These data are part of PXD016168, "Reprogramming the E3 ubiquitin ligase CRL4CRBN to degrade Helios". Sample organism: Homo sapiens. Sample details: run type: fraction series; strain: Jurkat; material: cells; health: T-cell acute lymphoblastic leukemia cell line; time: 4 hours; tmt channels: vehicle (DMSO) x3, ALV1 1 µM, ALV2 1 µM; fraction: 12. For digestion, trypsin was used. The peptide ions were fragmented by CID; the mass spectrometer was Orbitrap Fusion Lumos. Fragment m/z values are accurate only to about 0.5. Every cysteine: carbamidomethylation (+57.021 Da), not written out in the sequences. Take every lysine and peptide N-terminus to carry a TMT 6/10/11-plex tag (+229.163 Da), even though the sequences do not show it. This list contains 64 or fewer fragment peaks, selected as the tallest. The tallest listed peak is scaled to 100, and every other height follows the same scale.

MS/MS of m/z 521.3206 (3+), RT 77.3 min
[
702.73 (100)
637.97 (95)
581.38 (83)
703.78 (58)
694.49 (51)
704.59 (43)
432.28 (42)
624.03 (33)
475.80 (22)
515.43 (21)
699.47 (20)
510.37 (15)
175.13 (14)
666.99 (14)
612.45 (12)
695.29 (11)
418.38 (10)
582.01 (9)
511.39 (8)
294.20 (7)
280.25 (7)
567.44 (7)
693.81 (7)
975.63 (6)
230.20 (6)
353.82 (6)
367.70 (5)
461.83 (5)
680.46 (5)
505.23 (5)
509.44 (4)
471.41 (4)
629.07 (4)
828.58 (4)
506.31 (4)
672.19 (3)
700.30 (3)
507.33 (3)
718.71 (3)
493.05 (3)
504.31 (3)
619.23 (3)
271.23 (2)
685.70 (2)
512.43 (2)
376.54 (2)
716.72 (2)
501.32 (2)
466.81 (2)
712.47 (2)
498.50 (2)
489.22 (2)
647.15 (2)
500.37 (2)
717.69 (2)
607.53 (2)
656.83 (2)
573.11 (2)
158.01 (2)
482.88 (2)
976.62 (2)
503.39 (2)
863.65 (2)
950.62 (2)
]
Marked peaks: {"y1": 175.13, "y2-NH3": 271.23, "b3^2": 432.28, "b4-H2O^2": 466.81, "b4^2": 475.80, "y4": 515.43, "b6^2": 581.38, "y5": 612.45, "b7^2": 637.97, "b8^2": 694.49, "y6": 699.47, "y6+i": 700.30, "y7": 828.58, "b4": 950.62, "y8": 975.63, "y8+i": 976.62}
Best match: KFESPNILR
How sure: 99%
Theoretical neutral mass: 1560.9394 Da | Error: +0.4 ppm | Share of listed intensity explained: 47% | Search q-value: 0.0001 | Order taken from the database: none